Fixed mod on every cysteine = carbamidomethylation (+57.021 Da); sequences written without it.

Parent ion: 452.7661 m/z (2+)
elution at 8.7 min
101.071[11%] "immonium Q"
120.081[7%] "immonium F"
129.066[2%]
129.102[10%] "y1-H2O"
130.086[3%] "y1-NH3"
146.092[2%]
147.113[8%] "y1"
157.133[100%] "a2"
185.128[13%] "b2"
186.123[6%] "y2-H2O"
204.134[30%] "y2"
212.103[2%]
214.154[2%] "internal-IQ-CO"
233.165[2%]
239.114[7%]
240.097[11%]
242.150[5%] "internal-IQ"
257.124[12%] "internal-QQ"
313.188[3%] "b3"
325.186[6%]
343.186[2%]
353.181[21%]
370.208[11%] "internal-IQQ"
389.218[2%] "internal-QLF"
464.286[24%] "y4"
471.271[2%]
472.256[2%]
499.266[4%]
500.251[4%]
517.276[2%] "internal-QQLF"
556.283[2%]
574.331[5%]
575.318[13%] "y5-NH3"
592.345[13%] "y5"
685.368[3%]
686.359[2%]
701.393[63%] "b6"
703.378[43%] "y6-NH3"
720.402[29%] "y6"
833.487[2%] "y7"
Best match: AIQQLFGK (prob. 99%)
Calculated monoisotopic mass: 903.5178 Da; Bond coverage: 6 of 7; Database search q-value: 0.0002

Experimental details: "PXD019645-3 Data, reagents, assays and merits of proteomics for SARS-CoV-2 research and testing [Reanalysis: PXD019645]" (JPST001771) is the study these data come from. Digestion protease: trypsin. The spectra were recorded on Orbitrap Fusion Lumos.